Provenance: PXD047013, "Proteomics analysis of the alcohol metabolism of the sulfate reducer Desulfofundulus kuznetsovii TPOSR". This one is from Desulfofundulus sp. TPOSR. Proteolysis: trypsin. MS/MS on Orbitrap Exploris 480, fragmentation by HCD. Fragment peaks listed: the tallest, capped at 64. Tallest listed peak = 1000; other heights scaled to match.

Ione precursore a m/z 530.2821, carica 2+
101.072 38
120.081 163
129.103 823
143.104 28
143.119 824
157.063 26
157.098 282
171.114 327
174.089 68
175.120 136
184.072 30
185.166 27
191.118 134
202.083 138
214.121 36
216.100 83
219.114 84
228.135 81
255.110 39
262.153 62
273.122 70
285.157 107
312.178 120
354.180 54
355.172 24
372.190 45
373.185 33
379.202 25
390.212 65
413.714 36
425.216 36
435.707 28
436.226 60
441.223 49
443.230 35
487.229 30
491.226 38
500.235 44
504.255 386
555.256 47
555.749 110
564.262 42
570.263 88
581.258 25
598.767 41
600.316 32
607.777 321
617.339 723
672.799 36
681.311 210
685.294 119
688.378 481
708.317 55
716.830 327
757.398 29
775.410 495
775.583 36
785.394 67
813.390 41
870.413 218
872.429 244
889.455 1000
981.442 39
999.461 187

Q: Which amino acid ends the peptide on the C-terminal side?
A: R, arginine.

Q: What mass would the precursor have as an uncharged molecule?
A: 1058.550 Da = 2 × (m/z − 1.00728).

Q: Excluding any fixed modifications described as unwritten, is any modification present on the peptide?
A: None.

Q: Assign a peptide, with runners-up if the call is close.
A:
1) AVNSALNQSR (confidence 99%)

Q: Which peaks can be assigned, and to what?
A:
101.072 → imm. Q
143.119 → a2
171.114 → b2
174.089 → internal-NS-28
175.120 → y1
184.072 → internal-NS-18
202.083 → internal-NS
214.121 → internal-VN
216.100 → internal-QS
228.135 → internal-LN
255.110 → internal-NSA-18
262.153 → y2
273.122 → internal-NSA
285.157 → b3
354.180 → b4-18
372.190 → b4
373.185 → y3-17
379.202 → y7-18(2+)
390.212 → y3
425.216 → b5-18
436.226 → y8-18(2+)
443.230 → b5
487.229 → y4-17
504.255 → y4
600.316 → y5-17
617.339 → y5
688.378 → y6
757.398 → y7-18
775.410 → y7
872.429 → y8-17
889.455 → y8

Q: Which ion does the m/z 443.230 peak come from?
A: Identity of m/z 443.230: b5 - the first 5 residues (AVNSA), charge 1+.

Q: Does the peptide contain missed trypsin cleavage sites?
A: The peptide contains none.

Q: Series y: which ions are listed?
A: y1, y2, y3, y4, y5, y6, y7 and y8.